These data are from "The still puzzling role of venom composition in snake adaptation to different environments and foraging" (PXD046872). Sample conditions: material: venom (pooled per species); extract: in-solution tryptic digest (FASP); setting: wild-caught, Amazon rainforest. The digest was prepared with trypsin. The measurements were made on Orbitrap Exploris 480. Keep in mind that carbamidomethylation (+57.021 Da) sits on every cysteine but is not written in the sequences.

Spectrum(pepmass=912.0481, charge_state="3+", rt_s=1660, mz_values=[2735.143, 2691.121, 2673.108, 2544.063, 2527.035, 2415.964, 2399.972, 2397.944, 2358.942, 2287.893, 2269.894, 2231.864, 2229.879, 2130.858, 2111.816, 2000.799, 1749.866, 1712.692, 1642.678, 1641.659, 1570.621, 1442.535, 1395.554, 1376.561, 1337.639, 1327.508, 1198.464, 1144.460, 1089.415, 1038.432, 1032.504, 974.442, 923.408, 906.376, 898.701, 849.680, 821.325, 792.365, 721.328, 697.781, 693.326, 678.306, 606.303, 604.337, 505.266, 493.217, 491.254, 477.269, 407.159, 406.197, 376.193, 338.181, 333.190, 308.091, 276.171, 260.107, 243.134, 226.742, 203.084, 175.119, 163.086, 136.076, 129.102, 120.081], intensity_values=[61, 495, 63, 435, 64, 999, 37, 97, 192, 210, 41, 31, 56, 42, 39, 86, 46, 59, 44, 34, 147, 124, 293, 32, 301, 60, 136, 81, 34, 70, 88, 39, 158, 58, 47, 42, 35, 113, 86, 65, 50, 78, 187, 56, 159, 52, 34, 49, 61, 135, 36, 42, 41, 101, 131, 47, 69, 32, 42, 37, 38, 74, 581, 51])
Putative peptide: [Carbamyl]-FKGAGTECQAAKDECDMADLCTGR
Posterior probability: 0.75
Lower-ranked matches: FK[Carbamyl]GAGTECQAAKDECDMADLCTGR 0.05
Too few site-determining ions to place the modification firmly.
Precursor neutral mass: 2733.122 Da
Annotated peaks, taking the likeliest candidate: imm. F = 120.08, a1 = 163.09, y1 = 175.12, int(MA) = 203.08, y3 = 333.19, b3 = 376.19, y4 = 493.22, y5 = 606.30, y6 = 721.33, y7 = 792.37, y14 2+ = 821.33, b16 2+ = 906.38, y8 = 923.41, y9 = 1038.43, y20 2+ = 1144.46, y10 = 1198.46, y11 = 1327.51, y12 = 1442.54, y13 = 1570.62, y14 = 1641.66, y15 = 1712.69, y17 = 2000.80, b19-NH3 = 2111.82, y20-H2O = 2269.89, y20 = 2287.89, y21 = 2358.94, y22-H2O = 2397.94, y22 = 2415.96, y23-NH3 = 2527.04, y23 = 2544.06